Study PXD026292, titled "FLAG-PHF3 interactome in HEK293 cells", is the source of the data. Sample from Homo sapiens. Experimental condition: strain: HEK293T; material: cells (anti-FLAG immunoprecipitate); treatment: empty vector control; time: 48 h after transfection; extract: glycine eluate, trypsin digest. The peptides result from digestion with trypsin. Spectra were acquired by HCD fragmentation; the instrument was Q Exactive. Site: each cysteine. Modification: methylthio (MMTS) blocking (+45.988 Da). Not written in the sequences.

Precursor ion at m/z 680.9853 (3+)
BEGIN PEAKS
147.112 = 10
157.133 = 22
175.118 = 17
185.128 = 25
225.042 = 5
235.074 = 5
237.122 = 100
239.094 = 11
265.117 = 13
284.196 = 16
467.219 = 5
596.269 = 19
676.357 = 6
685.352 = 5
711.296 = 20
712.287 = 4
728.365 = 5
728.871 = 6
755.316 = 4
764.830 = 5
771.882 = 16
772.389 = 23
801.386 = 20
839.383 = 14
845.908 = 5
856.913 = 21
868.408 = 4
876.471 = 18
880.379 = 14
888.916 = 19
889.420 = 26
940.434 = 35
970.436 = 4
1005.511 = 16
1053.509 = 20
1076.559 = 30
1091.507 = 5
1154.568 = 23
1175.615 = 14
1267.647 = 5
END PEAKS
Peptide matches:
1. TYSM(ox)SSTLTLTKDEYER [0.99]
Modifications: oxidation on M4
Formula: C86H137N21O34S
Monoisotopic mass: 2039.9358 Da
Mass error: -0.8 ppm
Bond coverage: 13 of 16
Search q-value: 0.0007
Measured neutral mass: 2039.934 Da
Specificity: one end was not made by the enzyme
Order taken from the database: S3-M4, S6-T7, Y15-E16
Peak annotations: 175.118 -> y1, 467.219 -> y3, 596.269 -> y4, 711.296 -> y5, 839.383 -> y6, 940.434 -> y7, 1053.509 -> y8, 1154.568 -> y9, 1267.647 -> y10, 728.365 -> y12^2, 771.882 -> y13^2, 888.916 -> y15^2, 970.436 -> y16^2, 265.117 -> b2, 856.913 -> y15-CH4SO^2, 237.122 -> a2, 235.074 -> internal-SM(ox), 728.871 -> y12^2 M+1, 772.389 -> y13^2 M+1, 889.420 -> y15^2 M+1